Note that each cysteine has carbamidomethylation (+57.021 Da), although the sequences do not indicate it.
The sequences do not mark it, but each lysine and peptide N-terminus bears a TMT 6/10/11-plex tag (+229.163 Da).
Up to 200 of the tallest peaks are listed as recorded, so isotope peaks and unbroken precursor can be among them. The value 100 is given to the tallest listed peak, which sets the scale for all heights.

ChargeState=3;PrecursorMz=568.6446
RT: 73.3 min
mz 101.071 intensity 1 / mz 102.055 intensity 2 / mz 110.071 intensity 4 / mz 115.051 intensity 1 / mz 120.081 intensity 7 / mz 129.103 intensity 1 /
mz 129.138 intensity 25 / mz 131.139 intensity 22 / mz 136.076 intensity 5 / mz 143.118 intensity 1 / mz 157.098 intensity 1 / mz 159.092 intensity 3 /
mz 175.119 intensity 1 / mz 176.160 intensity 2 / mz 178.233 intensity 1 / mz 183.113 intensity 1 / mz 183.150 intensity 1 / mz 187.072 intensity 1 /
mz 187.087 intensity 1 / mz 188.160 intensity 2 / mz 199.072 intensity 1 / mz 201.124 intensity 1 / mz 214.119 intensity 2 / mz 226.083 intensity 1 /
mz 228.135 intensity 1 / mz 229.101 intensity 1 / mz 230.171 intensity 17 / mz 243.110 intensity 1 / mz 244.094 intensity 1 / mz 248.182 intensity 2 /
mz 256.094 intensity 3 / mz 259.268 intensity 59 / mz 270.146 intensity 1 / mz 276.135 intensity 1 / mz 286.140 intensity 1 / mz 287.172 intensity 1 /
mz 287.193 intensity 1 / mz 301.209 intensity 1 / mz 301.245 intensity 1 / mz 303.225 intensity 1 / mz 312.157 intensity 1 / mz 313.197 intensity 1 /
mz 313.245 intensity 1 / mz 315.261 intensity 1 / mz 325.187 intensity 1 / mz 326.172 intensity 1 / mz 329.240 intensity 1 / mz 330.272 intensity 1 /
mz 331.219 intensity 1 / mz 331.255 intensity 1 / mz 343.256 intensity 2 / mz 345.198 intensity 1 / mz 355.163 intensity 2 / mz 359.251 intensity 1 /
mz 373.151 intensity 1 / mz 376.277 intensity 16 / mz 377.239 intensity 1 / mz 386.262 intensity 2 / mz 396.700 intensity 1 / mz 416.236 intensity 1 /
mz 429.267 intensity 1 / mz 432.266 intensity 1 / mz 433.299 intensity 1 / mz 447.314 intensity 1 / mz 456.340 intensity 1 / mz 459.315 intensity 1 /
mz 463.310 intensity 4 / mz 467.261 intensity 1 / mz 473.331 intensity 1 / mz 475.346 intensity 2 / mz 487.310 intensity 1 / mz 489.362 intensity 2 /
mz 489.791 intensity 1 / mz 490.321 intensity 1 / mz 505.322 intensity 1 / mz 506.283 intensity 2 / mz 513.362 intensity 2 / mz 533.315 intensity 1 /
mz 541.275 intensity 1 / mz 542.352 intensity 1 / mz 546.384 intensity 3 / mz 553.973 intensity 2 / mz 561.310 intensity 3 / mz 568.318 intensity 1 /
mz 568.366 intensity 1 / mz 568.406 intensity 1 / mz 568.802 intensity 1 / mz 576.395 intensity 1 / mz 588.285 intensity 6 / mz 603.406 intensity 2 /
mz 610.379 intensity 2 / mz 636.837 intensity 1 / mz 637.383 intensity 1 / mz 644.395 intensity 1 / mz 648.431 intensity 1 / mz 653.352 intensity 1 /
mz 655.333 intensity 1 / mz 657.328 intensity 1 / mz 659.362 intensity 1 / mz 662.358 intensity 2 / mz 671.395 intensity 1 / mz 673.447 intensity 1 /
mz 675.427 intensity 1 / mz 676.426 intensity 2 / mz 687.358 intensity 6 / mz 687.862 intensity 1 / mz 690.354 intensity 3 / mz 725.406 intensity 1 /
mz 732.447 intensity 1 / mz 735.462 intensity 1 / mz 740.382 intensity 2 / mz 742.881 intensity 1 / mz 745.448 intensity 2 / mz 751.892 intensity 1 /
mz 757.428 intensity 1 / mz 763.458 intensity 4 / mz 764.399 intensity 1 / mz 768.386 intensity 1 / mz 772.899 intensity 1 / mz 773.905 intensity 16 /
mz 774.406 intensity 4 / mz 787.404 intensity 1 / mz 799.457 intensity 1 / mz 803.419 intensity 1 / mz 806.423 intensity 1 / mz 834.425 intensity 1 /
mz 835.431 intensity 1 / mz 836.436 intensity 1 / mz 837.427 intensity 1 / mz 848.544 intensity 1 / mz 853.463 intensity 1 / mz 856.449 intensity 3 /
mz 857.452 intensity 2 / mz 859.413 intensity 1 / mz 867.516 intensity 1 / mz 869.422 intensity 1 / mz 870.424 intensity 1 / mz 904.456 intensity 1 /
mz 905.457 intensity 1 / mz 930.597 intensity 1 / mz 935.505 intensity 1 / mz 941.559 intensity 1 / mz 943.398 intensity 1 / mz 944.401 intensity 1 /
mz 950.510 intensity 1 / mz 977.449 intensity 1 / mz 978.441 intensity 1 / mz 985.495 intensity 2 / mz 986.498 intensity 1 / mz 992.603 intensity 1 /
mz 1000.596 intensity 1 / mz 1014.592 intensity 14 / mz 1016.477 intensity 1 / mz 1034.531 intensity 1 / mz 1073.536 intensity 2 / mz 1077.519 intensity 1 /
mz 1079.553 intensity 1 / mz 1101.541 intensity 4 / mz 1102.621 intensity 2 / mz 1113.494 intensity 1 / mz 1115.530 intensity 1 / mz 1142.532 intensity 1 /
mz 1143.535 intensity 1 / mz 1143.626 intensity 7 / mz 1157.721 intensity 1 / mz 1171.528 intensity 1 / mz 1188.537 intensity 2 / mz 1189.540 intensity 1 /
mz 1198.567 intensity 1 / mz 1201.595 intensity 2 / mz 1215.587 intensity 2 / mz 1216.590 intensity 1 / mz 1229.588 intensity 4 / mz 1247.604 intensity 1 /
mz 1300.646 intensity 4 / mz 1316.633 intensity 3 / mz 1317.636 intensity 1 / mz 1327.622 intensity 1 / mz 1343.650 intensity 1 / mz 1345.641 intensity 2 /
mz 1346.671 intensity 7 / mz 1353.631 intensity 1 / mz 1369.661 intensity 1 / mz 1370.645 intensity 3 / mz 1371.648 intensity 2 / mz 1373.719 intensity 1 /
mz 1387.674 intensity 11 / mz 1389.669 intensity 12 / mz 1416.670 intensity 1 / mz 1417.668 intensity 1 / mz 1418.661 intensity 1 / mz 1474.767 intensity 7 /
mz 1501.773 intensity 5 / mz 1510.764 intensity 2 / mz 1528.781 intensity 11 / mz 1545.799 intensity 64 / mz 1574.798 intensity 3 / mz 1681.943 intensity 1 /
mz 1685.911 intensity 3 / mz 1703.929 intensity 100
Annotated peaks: 101.071 = immonium Q, 102.055 = immonium E, 120.081 = immonium F, 129.138 = reporter ion, 131.139 = reporter ion, 230.171 = tag ion, 303.225 = a(1)+, 331.219 = b(1)+, 359.251 = y(1)-NH3+, 376.277 = y(1)+, 432.266 = b(2)+, 475.346 = y(2)+, 533.315 = a(3)+, 561.310 = b(3)+, 603.406 = y(3)+, 636.837 = y(8)++, 662.358 = a(4)+, 687.358 = y(9)++, 687.862 = y(9)++ iso1, 690.354 = b(4)+, 837.427 = b(5)+, 867.516 = y(5)+, 950.510 = b(6)+, 1014.592 = y(6)+, 1073.536 = a(7)+, 1101.541 = b(7)+, 1143.626 = y(7)+, 1201.595 = a(8)+, 1229.588 = b(8)+, 1373.719 = y(9)+, 1703.929 = precursor+
Candidate peptides:
1. TTEEFLEQVK, carrying a sodium ion in place of a proton (+21.982 Da) at an undetermined site	possible
Observed mass: 1702.912 Da

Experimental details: The sample was prepared from Bacillus subtilis PY79. Experimental condition: strain: PY79; material: mature spores; extract: high pH reversed-phase peptide fraction; fraction: 3. Cleaved with trypsin. What were the spectra measured on? Orbitrap Fusion.